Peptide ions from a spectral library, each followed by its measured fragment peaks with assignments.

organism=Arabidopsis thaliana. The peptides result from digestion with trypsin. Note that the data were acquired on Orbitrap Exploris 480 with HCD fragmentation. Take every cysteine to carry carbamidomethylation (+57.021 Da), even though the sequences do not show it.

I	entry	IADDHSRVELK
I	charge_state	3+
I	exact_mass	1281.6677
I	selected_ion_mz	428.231
| ProductMz | abundance | label |
| :--- | :--- | :--- |
| 129.100 | 7 | y1-H2O |
| 130.084 | 4 | y1-NH3 |
| 147.111 | 7 | y1 |
| 149.043 | 14 |  |
| 157.132 | 4 | a2 |
| 167.053 | 11 |  |
| 172.974 | 1 |  |
| 185.126 | 1 | b2 |
| 208.950 | 55 |  |
| 225.042 | 4 |  |
| 260.192 | 5 | y2 |
| 318.918 | 14 |  |
| 324.983 | 2 |  |
| 341.013 | 31 |  |
| 342.991 | 3 |  |
| 359.023 | 100 |  |
| 371.222 | 1 | y3-H2O |
| 411.080 | 9 |  |
| 411.157 | 2 |  |
| 425.742 | 1 | y7-H2O^2 |
| 434.745 | 6 | y7^2 |
| 455.698 | 4 |  |
| 492.262 | 3 | y8^2 |
| 512.240 | 2 | b9^2 |
| 540.767 | 1 | y9-H2O^2 |
| 549.768 | 5 | y9^2 |
| 576.285 | 3 | y10-H2O^2 |
| 585.288 | 12 | y10^2 |
| 609.302 | 1 |  |
| 724.326 | 1 |  |
| 731.432 | 4 | y6 |
| 839.355 | 2 |  |
| 910.381 | 5 |  |
| 911.403 | 3 |  |
| 1023.476 | 2 | b9 |
| 1024.487 | 2 | b9+i |
How sure: 99%

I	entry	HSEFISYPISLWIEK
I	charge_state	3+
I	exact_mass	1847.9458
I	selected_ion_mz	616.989
| ProductMz | abundance | label |
| :--- | :--- | :--- |
| 120.079 | 7 | imm(F) |
| 129.100 | 14 | y1-H2O |
| 136.074 | 100 | imm(Y) |
| 147.111 | 6 | y1 |
| 159.090 | 10 | imm(W) |
| 167.116 | 3 |  |
| 183.146 | 27 | internal PI-CO |
| 211.141 | 11 | internal PI |
| 223.104 | 3 |  |
| 225.096 | 13 | b2 |
| 258.141 | 6 | y2-H2O |
| 272.172 | 5 | internal LW-CO |
| 276.151 | 6 | y2 |
| 280.161 | 8 | internal PIS-H2O |
| 298.172 | 6 | internal PIS |
| 300.164 | 5 | internal LW |
| 306.115 | 3 |  |
| 340.183 | 4 |  |
| 342.158 | 4 | b6-H2O^2 |
| 354.136 | 12 | b3 |
| 383.264 | 4 |  |
| 387.196 | 9 | internal SLW |
| 389.232 | 10 | y3 |
| 397.286 | 12 |  |
| 411.253 | 10 | internal PISL |
| 473.205 | 4 | a4 |
| 493.284 | 9 | y8^2 |
| 500.278 | 5 | internal ISLW |
| 501.198 | 19 | b4 |
| 569.340 | 4 |  |
| 570.230 | 3 |  |
| 575.308 | 16 | y4 |
| 586.290 | 4 | a5 |
| 595.797 | 4 |  |
| 596.273 | 3 | b5-H2O |
| 597.329 | 9 | internal PISLW |
| 608.291 | 18 |  |
| 614.286 | 12 | b5 |
| 665.302 | 4 |  |
| 683.304 | 43 | b6-H2O |
| 688.388 | 6 | y5 |
| 701.317 | 12 | b6 |
| 775.423 | 40 | y6 |
| 835.319 | 7 |  |
| 836.322 | 16 |  |
| 837.316 | 8 |  |
| 839.458 | 3 |  |
| 846.362 | 9 | b7-H2O |
| 864.386 | 10 | b7 |
| 888.506 | 11 | y7 |
| 985.557 | 24 | y8 |
How sure: 99%

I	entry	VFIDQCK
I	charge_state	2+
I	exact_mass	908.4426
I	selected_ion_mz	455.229
| ProductMz | abundance | label |
| :--- | :--- | :--- |
| 120.079 | 100 | imm(F) |
| 122.673 | 13 |  |
| 122.686 | 11 |  |
| 129.100 | 65 | y1-H2O |
| 130.085 | 16 | y1-NH3 |
| 133.972 | 14 |  |
| 136.073 | 17 |  |
| 143.116 | 15 |  |
| 147.111 | 21 | y1 |
| 173.127 | 13 |  |
| 219.146 | 82 | a2 |
| 227.099 | 16 |  |
| 230.146 | 11 |  |
| 239.157 | 27 |  |
| 247.142 | 15 | b2 |
| 248.157 | 45 |  |
| 259.595 | 11 |  |
| 279.038 | 13 |  |
| 307.140 | 53 | y2 |
| 417.187 | 16 | y3-H2O |
| 418.171 | 17 | y3-NH3 |
| 533.286 | 18 |  |
| 550.220 | 47 | y4 |
| 663.304 | 71 | y5 |
| 810.368 | 35 | y6 |
| 922.559 | 12 |  |
How sure: 99%